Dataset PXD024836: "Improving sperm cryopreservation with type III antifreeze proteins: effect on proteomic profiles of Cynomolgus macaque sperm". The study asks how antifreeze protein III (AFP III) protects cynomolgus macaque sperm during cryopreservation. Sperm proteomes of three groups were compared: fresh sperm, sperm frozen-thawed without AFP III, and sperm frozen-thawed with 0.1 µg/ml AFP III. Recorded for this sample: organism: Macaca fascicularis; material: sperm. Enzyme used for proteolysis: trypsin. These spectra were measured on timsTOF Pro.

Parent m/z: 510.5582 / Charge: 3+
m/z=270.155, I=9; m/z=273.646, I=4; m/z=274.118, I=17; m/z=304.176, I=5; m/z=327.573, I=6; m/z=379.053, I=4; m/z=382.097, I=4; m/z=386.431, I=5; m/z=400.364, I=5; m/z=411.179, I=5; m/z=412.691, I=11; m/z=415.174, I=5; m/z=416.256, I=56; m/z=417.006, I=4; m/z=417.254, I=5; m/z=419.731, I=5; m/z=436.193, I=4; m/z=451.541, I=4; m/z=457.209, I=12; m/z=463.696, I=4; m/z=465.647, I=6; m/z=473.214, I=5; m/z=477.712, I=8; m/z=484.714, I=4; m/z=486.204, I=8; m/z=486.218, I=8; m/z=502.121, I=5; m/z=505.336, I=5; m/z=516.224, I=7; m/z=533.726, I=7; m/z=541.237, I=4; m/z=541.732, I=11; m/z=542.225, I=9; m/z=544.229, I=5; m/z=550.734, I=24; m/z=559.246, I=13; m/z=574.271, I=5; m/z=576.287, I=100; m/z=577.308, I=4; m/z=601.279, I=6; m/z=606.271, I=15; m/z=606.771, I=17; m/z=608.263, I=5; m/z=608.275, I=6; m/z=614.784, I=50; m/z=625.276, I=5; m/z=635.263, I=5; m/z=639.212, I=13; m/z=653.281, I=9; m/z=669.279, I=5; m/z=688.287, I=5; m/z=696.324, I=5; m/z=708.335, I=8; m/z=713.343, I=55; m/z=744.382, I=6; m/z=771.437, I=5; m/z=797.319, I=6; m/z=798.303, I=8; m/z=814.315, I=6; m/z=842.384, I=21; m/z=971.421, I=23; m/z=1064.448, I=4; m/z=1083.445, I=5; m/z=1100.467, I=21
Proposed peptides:
1) DWKEEEHC[Carbamidomethyl]LQR (0.99)
Bond coverage: 7 of 10 | Precursor neutral mass: 1528.653 Da | Stretches of unproven order: D1-W2, L9-R11
Explained peaks: 576.287: y(4) | 416.256: y(3) | 713.343: y(5) | 614.784: y(9)++ | 550.734: y(8)++ | 971.421: y(7) | 1100.467: y(8) | 842.384: y(6) | 606.771: y(9)-NH3++ M+1 | 274.118: a(2) | 606.271: y(9)-NH3++ | 559.246: b(4) | 412.691: y(6)-H2O++ | 541.732: y(8)-H2O++ | 542.225: b(4)-NH3 | 486.218: y(7)++ | 516.224: internal-KEEE | 688.287: b(5) | 411.179: internal-HC[Carbamidomethyl]L | 1083.445: y(8)-NH3 | 669.279: b(10)-H2O++ | 696.324: y(5)-NH3 | 541.237: b(4)-H2O